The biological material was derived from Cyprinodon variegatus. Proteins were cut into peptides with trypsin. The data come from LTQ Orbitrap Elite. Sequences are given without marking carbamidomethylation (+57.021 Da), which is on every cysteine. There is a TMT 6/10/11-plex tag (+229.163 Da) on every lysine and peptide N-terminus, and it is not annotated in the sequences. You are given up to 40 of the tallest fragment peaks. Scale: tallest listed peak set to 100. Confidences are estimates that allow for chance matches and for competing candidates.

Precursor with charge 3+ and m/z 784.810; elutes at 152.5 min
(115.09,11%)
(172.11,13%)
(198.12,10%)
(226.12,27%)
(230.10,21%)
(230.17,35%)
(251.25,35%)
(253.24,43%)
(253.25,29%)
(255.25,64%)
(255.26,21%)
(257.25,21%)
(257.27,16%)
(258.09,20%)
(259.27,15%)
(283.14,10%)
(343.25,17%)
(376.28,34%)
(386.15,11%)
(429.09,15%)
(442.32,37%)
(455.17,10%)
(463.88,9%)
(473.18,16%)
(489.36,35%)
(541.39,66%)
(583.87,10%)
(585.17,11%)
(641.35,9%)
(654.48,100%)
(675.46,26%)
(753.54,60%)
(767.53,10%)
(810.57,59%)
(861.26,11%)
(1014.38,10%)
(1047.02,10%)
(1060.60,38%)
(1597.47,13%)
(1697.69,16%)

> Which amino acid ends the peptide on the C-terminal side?
K (lysine).

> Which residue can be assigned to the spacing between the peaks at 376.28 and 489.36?
Difference 113.08, in line with leucine or isoleucine (L/I) (residue mass 113.08).

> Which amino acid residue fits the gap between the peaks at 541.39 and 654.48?
The spacing of 113.09 matches leucine or isoleucine (L/I), whose residue mass is 113.08.

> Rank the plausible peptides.
LVVLVGPQVSAPCQSVLK
Estimated confidence: secure

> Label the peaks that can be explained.
b4 (654.48), b3 (541.39), b5 (753.54), b6 (810.57), y7 (1060.60), b2 (442.32), tag ion (230.17), y2 (489.36), y1 (376.28), internal PQ (226.12), y4 (675.46), internal PC-CO (230.10), internal PC (258.09), b1 (343.25), internal PCQS (473.18), internal PCQ (386.15), internal GPQ (283.14), internal PQ-CO (198.12)

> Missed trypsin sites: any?
No.